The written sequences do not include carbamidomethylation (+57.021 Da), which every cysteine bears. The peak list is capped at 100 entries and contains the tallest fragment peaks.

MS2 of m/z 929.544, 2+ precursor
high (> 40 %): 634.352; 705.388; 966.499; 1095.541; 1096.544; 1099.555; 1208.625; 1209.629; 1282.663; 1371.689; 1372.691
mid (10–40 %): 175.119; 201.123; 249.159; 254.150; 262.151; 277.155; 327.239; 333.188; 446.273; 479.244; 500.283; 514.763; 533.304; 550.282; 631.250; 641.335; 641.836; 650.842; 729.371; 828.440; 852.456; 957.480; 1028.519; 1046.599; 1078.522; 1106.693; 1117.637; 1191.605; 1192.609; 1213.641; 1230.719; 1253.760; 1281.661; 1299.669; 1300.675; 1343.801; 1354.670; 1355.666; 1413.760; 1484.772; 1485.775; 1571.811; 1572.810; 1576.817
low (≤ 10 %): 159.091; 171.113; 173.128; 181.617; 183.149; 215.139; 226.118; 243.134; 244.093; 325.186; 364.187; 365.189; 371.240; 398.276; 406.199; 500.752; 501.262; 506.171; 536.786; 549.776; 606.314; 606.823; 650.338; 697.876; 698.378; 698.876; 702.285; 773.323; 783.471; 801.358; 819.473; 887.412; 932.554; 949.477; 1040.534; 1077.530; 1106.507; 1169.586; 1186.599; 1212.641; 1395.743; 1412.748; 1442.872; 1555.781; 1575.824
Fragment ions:
  175.119 y1+
  371.240 y3+
  819.473 y7+
  932.554 y8+
  1046.599 y9+
  1117.637 y10+
  1230.719 y11+
  1343.801 y12+
  1442.872 y13+
Match: GVGTTVLLANLFSTLPVR, 0.90
Molecular formula: C85H144N22O24; Share of listed intensity explained: 8%; Bond coverage: 9 of 17; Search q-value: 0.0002; Protein: Pms2 (Pms2, A1ZA03); Taxon: Drosophila melanogaster; Order not shown by the fragments: G1-T5, F12-L15, P16-V17
Likely co-fragmented peptide: KVVAGGGCVEAALSIYLENFATSLASR (3+), giving y2+ 262.151, b3+ 327.239, y3+ 333.188, b4+ 398.276, y4+ 446.273, y5+ 533.304, y6+ 634.352, y7+ 705.388, b8+ 729.371, b9+ 828.440, y8+ 852.456, b10+ 957.480, y9+ 966.499, b11+ 1028.519, y10+ 1095.541, b12+ 1099.555, y11+ 1208.625, b13+ 1212.641, b14+ 1299.669, y12+ 1371.689, b15+ 1412.748, y13+ 1484.772, y14+ 1571.811, b16+ 1575.824

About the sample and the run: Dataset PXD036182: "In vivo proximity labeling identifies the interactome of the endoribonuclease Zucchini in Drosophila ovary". Origin (species): Drosophila melanogaster. Sample conditions: material: ovary; genotype: transgenic Zucchini-TurboID; treatment: bait: Zucchini-TurboID; extract: streptavidin-enriched biotinylated peptides. Cleaved with trypsin. Measured on Orbitrap Eclipse (HCD).